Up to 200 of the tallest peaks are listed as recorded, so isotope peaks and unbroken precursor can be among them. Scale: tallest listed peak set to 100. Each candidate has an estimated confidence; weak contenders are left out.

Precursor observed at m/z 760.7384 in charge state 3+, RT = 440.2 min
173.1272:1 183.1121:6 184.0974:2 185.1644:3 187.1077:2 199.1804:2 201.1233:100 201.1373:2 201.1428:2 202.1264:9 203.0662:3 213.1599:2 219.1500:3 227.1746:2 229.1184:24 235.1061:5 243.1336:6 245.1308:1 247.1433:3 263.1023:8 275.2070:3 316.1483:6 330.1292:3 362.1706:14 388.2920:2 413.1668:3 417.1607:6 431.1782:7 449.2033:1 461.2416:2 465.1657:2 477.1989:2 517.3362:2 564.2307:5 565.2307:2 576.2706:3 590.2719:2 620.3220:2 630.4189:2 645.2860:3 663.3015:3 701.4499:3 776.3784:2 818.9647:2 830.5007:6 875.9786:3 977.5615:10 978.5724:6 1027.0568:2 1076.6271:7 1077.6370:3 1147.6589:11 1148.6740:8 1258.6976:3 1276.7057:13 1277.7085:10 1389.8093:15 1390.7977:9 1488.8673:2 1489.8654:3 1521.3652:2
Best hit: DLSDVDFVIEAVFEALEIKK
Probability: 99%
Runners-up: nothing close
Precursor neutral mass: 2279.193 Da
Identified fragments: 185.1644 (int VI-CO), 201.1233 (a2), 202.1264 (a2 13C), 203.0662 (int SD), 213.1599 (int VI), 219.1500 (int FV-CO), 229.1184 (b2), 235.1061 (int DF-CO), 243.1336 (int IE), 247.1433 (int FV), 263.1023 (int DF), 275.2070 (y2), 316.1483 (b3), 330.1292 (int DVD), 362.1706 (int VDF), 388.2920 (y3), 413.1668 (b4-H2O), 417.1607 (int SDVD), 431.1782 (b4), 461.2416 (int VDFV), 477.1989 (int DVDF), 517.3362 (y4), 630.4189 (y5), 701.4499 (y6), 830.5007 (y7), 875.9786 (y15^2), 977.5615 (y8), 978.5724 (y8 13C), 1076.6271 (y9), 1077.6370 (y9 13C), 1147.6589 (y10), 1258.6976 (y11-H2O), 1276.7057 (y11), 1277.7085 (y11 13C), 1389.8093 (y12), 1488.8673 (y13), 1489.8654 (y13 13C)

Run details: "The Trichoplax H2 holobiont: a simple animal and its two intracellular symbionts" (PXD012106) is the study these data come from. The sample was taken from Trichoplax sp. H2. Recorded for this sample: material: whole animals. Proteins were subjected to digestion with trypsin. Spectra were acquired by HCD fragmentation; the instrument was Q Exactive.